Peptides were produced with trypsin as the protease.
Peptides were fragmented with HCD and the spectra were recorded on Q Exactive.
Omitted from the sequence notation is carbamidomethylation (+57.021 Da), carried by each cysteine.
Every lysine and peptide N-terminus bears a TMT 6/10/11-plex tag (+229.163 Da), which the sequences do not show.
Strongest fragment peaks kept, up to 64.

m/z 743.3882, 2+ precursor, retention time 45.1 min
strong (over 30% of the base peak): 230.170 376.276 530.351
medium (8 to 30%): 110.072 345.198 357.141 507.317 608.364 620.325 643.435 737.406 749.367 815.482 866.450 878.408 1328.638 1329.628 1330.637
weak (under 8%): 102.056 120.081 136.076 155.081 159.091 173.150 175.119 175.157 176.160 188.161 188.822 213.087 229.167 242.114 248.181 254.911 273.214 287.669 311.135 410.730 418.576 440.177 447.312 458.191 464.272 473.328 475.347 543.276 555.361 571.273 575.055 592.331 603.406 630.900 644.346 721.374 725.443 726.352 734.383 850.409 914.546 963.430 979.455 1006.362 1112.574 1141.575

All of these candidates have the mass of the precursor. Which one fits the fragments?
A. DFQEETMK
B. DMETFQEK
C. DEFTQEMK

A, which is DFQEETMK. In terms of matched b and y ions, the counts are 11 for A, 3 for B and 6 for C.

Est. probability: 0.99
Assignments: 230.170 = whole tag; 376.276 = y1; 345.198 = b1; 749.367 = b4; 620.325 = b3; 737.406 = y4; 866.450 = y5; 878.408 = b5; 507.317 = y2; 608.364 = y3; 734.383 = precursor-H2O(2+); 1141.575 = y7; 120.081 = imm(F); 102.056 = imm(E); 979.455 = b6; 721.374 = a4; 464.272 = a2; 592.331 = a3; 850.409 = a5